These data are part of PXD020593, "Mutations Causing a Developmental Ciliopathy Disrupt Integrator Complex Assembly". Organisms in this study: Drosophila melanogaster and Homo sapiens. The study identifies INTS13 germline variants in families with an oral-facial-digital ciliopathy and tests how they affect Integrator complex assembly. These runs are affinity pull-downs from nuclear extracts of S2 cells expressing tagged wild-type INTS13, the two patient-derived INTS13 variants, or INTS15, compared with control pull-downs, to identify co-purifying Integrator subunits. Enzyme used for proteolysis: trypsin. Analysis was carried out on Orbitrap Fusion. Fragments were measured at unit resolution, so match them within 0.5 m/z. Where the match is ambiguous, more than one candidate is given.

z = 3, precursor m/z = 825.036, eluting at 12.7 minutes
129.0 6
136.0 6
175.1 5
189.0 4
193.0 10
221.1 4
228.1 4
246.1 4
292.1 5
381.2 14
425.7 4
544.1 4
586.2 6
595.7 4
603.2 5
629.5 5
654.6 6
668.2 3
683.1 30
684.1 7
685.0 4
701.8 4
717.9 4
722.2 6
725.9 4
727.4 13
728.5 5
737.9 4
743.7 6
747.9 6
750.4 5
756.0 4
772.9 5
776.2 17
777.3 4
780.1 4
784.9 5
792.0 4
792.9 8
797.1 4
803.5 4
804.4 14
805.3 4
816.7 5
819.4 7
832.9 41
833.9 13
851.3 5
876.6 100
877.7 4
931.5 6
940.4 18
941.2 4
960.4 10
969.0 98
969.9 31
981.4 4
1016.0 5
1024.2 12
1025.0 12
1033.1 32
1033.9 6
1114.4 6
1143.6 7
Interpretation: STGYQGQSGGGGAGGMYGASRPAQDR
ID confidence: 0.99
Formula: C99H153N35O38S
Calculated monoisotopic mass: 2472.0836 Da
Protein match: RE24907p (Saf-B, Q8IGV1)
Protein positions: 944-969
Neutral mass: 2472.086 Da
Stretches of unproven order: S1-T2, G6-Q7, G11-R21, P22-D25
Assignments: 136.0: Y immonium, 175.1: y1, 189.0: b2, 228.1: b3-H2O, 246.1: b3, 381.2: a4, 586.2: y5, 683.1: y13++ or y22-H2O+++, 722.2: b7, 776.2: y16++, 804.4: y17++, 832.9: y18++, 876.6: y19++, 940.4: y20++ or y9-NH3, 960.4: y21-NH3++ or y21-H2O++, 969.0: y21++, 1024.2: y22-H2O++, 1033.1: y22++